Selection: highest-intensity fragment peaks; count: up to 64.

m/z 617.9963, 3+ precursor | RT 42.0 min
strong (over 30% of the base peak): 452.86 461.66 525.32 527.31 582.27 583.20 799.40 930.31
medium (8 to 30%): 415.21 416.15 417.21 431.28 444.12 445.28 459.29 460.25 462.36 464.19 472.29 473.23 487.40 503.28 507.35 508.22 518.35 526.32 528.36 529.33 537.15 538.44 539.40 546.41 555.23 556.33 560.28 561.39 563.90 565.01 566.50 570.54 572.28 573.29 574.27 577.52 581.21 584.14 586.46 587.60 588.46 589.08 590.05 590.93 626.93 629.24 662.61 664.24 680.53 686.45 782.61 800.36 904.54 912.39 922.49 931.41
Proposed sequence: SGLGSQVGLMPGSVGPVGPR [90%]
Mods: none | Precursor error: -0.1 ppm | Share of listed intensity explained: 39% | Cleavages seen: 6 of 19 | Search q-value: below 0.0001 | Protein match: Collagen alpha-2(V) chain (COL5A2, P05997) | Taxon: Homo sapiens | Measured neutral mass: 1850.967 Da | Order taken from the database: S1-V7, G8-L9, P11-S13, P16-R20
Explained peaks: y5 = 525.32 | y6 +G = 582.27 | y10 = 922.49 | y10^2 = 461.66 | y11^2 +M = 527.31 | b7 = 629.24 | b9 +GL = 799.40 | b10 +M = 930.31 | b13^2 +PGS = 586.46 | y5-NH3 = 508.22 | y5 isotope = 526.32 | y6 isotope = 583.20 | b9 isotope = 800.36 | b10 isotope = 931.41

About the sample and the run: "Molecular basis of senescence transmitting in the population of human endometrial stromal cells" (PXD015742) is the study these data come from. The sample material stems from Homo sapiens. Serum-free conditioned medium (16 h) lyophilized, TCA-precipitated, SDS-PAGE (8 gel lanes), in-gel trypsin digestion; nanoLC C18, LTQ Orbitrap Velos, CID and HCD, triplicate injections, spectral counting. The sample: strain: endometrial stromal cells from menstrual blood; material: conditioned medium (secretome); treatment: sublethal H2O2 oxidative stress (senescent); time: 7 days after oxidative stress; medium: serum-free DMEM/F12, 16 h conditioning. Protein digestion was performed with trypsin. MS used: LTQ Orbitrap Velos. MS2 resolution: low (0.5 m/z tolerance).